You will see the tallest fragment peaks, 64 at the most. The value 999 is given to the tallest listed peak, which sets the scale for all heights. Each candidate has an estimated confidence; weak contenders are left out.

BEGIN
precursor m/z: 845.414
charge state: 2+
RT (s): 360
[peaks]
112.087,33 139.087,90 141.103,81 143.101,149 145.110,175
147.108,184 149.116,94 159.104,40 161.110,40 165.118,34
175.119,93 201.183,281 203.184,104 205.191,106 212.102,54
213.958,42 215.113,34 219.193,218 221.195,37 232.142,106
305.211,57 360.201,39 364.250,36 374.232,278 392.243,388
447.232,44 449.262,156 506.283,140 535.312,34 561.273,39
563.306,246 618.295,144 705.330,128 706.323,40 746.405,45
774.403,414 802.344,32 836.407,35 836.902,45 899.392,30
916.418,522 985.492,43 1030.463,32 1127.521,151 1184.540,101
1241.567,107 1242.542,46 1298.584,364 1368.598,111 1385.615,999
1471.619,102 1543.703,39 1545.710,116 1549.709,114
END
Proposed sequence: (itraq8)-SGGGPNPNSGGGSGAGR, 99%
Explained intensity: 51%
Precursor neutral mass: 1688.813 Da
Order taken from the database: P7-N8, G14-A15
Marked peaks:
916.418	y11
774.403	b6
392.243	b1
1298.584	y16
563.306	b4
449.262	b2
1127.521	y13
618.295	y8
506.283	b3
705.330	y9
1241.567	y15
232.142	y2
1184.540	y14
175.119	y1
305.211	intact tag
212.102	internal-PN
836.902	precursor-NH3 2+
746.405	a6
447.232	y5
985.492	b8
561.273	y7
360.201	y4
364.250	a1
836.407	precursor-H2O 2+
535.312	a4
215.113	y2-NH3
112.087	immonium R-NH3
1030.463	y12
802.344	y10-NH3
899.392	y11-NH3

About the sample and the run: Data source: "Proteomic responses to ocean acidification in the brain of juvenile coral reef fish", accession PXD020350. The sample originates from Acanthochromis polyacanthus. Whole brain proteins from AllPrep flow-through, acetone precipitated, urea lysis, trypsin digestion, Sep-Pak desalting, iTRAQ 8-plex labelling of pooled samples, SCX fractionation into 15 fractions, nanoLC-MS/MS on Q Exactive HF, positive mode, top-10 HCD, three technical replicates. Experimental condition: material: whole brain; time: juvenile, 5 weeks old; extract: protein, tryptic peptides, SCX fractionated; mixed channels: control and elevated CO2 (short-term, long-term, inter-generational) for sensitive and tolerant parental phenotypes. Proteins were cut into peptides with trypsin. The instrument was Q Exactive HF.